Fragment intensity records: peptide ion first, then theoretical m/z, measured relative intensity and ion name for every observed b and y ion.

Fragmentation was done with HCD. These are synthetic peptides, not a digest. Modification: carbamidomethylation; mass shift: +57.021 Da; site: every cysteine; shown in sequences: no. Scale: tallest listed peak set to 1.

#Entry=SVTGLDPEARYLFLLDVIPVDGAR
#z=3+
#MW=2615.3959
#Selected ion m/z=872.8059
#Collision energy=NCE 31
peak,Product m/z,Height,Annotation
1,175.1190,0.06,y1
2,187.1077,0.08,b2
3,303.1775,0.32,y3
4,307.6665,0.08,y6^2+
5,418.2045,0.16,y4
6,517.2729,0.03,y5
7,573.2878,0.09,b6
8,614.3256,1.00,y6
9,651.8381,0.06,b12^2+
10,725.3723,0.13,b13^2+
11,727.4097,0.31,y7
12,781.9143,0.04,b14^2+
13,826.4781,0.19,y8
14,895.9698,0.10,b16^2+
15,909.5173,0.04,y16^2+
16,941.5051,0.33,y9
17,974.0386,0.06,y17^2+
18,1022.5649,0.39,y18^2+
19,1054.5891,0.16,y10
20,1080.0784,0.10,y19^2+
21,1215.6550,0.08,y22^2+
22,1302.6688,0.07,b12
23,1314.7416,0.05,y12
24,1449.7373,0.06,b13
25,1562.8213,0.05,b14

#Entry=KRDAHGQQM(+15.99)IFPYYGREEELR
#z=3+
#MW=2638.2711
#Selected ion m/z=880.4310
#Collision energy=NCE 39
peak,Product m/z,Height,Annotation
1,175.1190,1.00,y1
2,285.2033,0.10,b2
3,288.2030,0.85,y2
4,397.2068,0.18,b7^2+
5,400.2303,0.15,b3
6,417.2456,0.19,y3
7,461.2361,0.32,b8^2+
8,534.7538,0.10,b9^2+
9,546.2882,0.11,y4
10,591.2958,0.09,b10^2+
11,608.3263,0.10,b5
12,656.3200,0.22,y10^2+
13,665.3478,0.12,b6
14,675.3308,0.12,y5
15,786.3963,0.10,y12^2+
16,793.4064,0.16,b7

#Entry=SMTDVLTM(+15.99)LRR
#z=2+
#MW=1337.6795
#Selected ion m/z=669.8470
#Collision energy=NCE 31
peak,Product m/z,Height,Annotation
1,175.1190,0.68,y1
2,219.0798,0.39,b2
3,320.1275,0.11,b3
4,331.2201,0.03,y2
5,435.1544,0.35,b4
6,444.3041,0.04,y3
7,452.7735,1.00,y7^2+
8,534.2228,0.23,b5
9,560.8108,0.14,y9^2+
10,692.3872,0.06,y5
11,805.4713,0.04,y6
12,1019.5667,0.04,y8
13,1164.5752,0.13,b10

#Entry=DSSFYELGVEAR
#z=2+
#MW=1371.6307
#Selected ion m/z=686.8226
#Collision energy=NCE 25
peak,Product m/z,Height,Annotation
1,175.1190,0.10,y1
2,203.0663,0.10,b2
3,246.1561,0.13,y2
4,290.0983,0.12,b3
5,375.1987,0.26,y3
6,437.1667,0.14,b4
7,468.7429,0.06,y8^2+
8,474.2671,0.15,y4
9,531.2885,1.00,y5
10,542.2771,0.05,y9^2+
11,585.7931,0.03,y10^2+
12,600.2300,0.10,b5
13,644.3726,0.61,y6
14,729.2726,0.11,b6
15,773.4152,0.76,y7
16,899.3781,0.03,b8
17,936.4785,0.79,y8
18,998.4465,0.02,b9
19,1083.5470,0.17,y9
20,1170.5790,0.06,y10

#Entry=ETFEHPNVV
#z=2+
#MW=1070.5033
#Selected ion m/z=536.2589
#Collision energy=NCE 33
peak,Product m/z,Height,Annotation
1,118.0863,1.00,y1
2,217.1547,0.25,y2
3,231.0975,0.21,b2
4,331.1976,0.02,y3
5,378.1660,0.03,b3
6,428.1852,0.03,b7^2+
7,428.2504,0.60,y4
8,507.2086,0.02,b4
9,565.3093,0.17,y5
10,644.2675,0.27,b5
11,694.3519,0.14,y6
12,741.3203,0.03,b6
13,841.4203,0.58,y7
14,855.3632,0.38,b7
15,942.4680,0.19,y8
16,954.4316,0.15,b8

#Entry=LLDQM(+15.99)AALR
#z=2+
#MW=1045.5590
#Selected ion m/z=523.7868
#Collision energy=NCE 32
peak,Product m/z,Height,Annotation
1,175.1190,0.38,y1
2,227.1754,0.38,b2
3,288.2030,0.11,y2
4,342.2024,0.11,b3
5,353.1892,0.04,y6^2+
6,359.2401,0.11,y3
7,410.7027,0.12,y7^2+
8,430.2773,0.19,y4
9,467.2448,0.23,y8^2+
10,470.2609,0.05,b4
11,577.3126,0.23,y5
12,617.2963,0.06,b5
13,705.3712,0.22,y6
14,820.3982,1.00,y7
15,933.4822,0.14,y8

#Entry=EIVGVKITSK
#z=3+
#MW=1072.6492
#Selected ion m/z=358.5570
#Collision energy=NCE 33
peak,Product m/z,Height,Annotation
1,147.1128,0.62,y1
2,234.1448,0.47,y2
3,243.1339,0.05,b2
4,288.6894,0.28,y5^2+
5,335.1925,0.81,y3
6,338.2236,0.14,y6^2+
7,366.7343,0.83,y7^2+
8,416.2686,0.28,y8^2+
9,448.2766,0.82,y4
10,576.3715,1.00,y5
11,675.4399,0.09,y6
12,732.4614,0.43,y7
13,831.5298,0.02,y8

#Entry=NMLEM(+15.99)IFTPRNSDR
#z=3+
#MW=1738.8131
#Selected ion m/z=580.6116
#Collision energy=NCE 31
peak,Product m/z,Height,Annotation
1,175.1190,0.33,y1
2,246.0907,0.29,b2
3,359.1747,0.13,b3
4,372.6910,0.06,y6^2+
5,423.2148,0.18,y7^2+
6,496.7491,0.19,y8^2+
7,553.2911,0.26,y9^2+
8,626.8088,0.30,y10^2+
9,682.3285,0.12,b11^2+
10,691.3301,0.79,y11^2+
11,747.8721,1.00,y12^2+

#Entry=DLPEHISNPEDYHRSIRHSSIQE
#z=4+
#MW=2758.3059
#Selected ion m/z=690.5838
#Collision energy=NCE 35
peak,Product m/z,Height,Annotation
1,148.0604,1.00,y1
2,229.1183,0.50,b2
3,276.1190,0.18,y2
4,326.1711,0.04,b3
5,592.2725,0.23,b5
6,606.8258,0.04,y10^2+
7,618.6345,0.07,y15^3+
8,675.3553,0.10,y11^2+
9,705.3566,0.19,b6
10,756.8870,0.54,y12^2+
11,769.0405,0.39,y19^3+
12,791.0440,0.08,b20^3+
13,792.3887,0.10,b7
14,812.0547,0.06,y20^3+
15,814.4004,0.34,y13^2+
16,828.7386,0.08,b21^3+
17,844.4056,0.35,y21^3+
18,856.4272,0.07,y7
19,871.4249,0.09,b22^3+
20,878.9217,0.10,y14^2+
21,906.4316,0.10,b8
22,927.4481,0.55,y15^2+
23,984.4695,0.14,y16^2+
24,1027.9856,0.72,y17^2+
25,1084.5276,0.36,y18^2+
26,1153.0570,0.12,y19^2+

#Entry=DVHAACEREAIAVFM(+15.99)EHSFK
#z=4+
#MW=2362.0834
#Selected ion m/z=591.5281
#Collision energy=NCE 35
peak,Product m/z,Height,Annotation
1,147.1128,1.00,y1
2,212.1030,0.05,b4^2+
3,215.1026,0.13,b2
4,259.6397,0.13,y4^2+
5,294.1812,0.21,y2
6,324.1610,0.03,y5^2+
7,352.1616,0.59,b3
8,381.2133,0.31,y3
9,397.6787,0.09,y6^2+
10,423.1987,0.20,b4
11,470.2087,0.04,b8^2+
12,471.2129,0.23,y7^2+
13,494.2358,0.05,b5
14,518.2722,0.26,y4
15,520.7471,0.15,y8^2+
16,534.7300,0.15,b9^2+
17,556.2657,0.22,y9^2+
18,570.2485,0.92,b10^2+
19,612.8077,0.09,y10^2+
20,626.7906,0.64,b11^2+
21,647.3148,0.26,y5
22,648.3263,0.11,y11^2+
23,662.3091,0.95,b12^2+
24,711.8433,0.17,b13^2+
25,712.8476,0.05,y12^2+
26,717.0033,0.12,y18^3+
27,794.3502,0.18,y6
28,941.4186,0.18,y7
29,1139.4899,0.04,b10

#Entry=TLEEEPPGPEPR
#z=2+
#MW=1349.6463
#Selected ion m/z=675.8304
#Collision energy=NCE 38
peak,Product m/z,Height,Annotation
1,175.1190,0.21,y1
2,215.1390,0.32,b2
3,272.1717,0.34,y2
4,326.6743,0.09,y6^2+
5,344.1816,0.12,b3
6,375.2007,0.23,y7^2+
7,473.2242,0.04,b4
8,498.2671,0.08,y4
9,555.2885,0.13,y5
10,652.3413,0.26,y6
11,749.3940,1.00,y7
12,878.4366,0.07,y8
13,1007.4792,0.13,y9
14,1136.5219,0.17,y10

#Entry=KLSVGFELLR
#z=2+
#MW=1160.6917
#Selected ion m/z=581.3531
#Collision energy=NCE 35
peak,Product m/z,Height,Annotation
1,175.1190,0.11,y1
2,242.1863,0.13,b2
3,288.2030,0.02,y2
4,329.2183,0.04,b3
5,339.2027,0.01,y5^2+
6,401.2871,0.07,y3
7,417.2476,0.01,y7^2+
8,428.2867,0.03,b4
9,485.3082,0.01,b5
10,530.3297,0.03,y4
11,632.3766,0.01,b6
12,677.3981,0.06,y5
13,734.4196,0.41,y6
14,761.4192,0.01,b7
15,833.4880,0.18,y7
16,874.5033,0.01,b8
17,920.5200,1.00,y8
18,987.5873,0.01,b9
19,1033.6040,0.39,y9